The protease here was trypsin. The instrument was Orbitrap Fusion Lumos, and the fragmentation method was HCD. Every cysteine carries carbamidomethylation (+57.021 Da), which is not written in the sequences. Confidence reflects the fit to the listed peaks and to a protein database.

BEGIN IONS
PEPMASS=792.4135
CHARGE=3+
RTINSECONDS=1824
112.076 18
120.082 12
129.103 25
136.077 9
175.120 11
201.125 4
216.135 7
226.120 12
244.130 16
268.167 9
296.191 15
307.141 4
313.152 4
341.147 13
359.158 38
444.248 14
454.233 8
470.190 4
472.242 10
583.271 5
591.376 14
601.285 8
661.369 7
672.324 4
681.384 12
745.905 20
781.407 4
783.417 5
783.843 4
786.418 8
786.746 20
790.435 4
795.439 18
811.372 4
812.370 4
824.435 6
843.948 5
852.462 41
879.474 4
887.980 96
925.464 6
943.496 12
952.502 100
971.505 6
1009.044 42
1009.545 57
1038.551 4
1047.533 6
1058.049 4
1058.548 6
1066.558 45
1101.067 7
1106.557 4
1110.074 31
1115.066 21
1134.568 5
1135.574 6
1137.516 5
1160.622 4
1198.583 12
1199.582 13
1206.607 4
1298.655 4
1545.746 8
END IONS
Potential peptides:
1) K(fo)SDLEANVEALIQETDFLRR: fair
2) (fo)-KSDLEANVEALIQETDFLRR: speculative
Positional isomers that this scan does not fully resolve.
Peak labels for the leading candidate:
952.502  y16²⁺
887.980  y15²⁺
1009.545  y17²⁺ iso1
1066.558  y18²⁺
1009.044  y17²⁺
852.462  y14²⁺
359.158  b3
1110.074  y19²⁺
129.103  a1
786.746  precursor-NH3³⁺
745.905  y12²⁺
795.439  y13²⁺
244.130  b2
296.191  y4²⁺
444.248  a4
591.376  y4
341.147  b3-H2O
226.120  b2-H2O
681.384  y11²⁺
943.496  y16-H2O²⁺
120.082  imm F
175.120  y1
472.242  b4
454.233  b4-H2O
601.285  b5
786.418  precursor-H2O³⁺
1101.067  b19²⁺
216.135  a2
1058.548  y18-NH3²⁺ iso1
1047.533  y8-NH3
583.271  b5-H2O
843.948  y14-NH3²⁺
672.324  b6
879.474  y15-NH3²⁺
1160.622  y9-NH3
1058.049  y18-NH3²⁺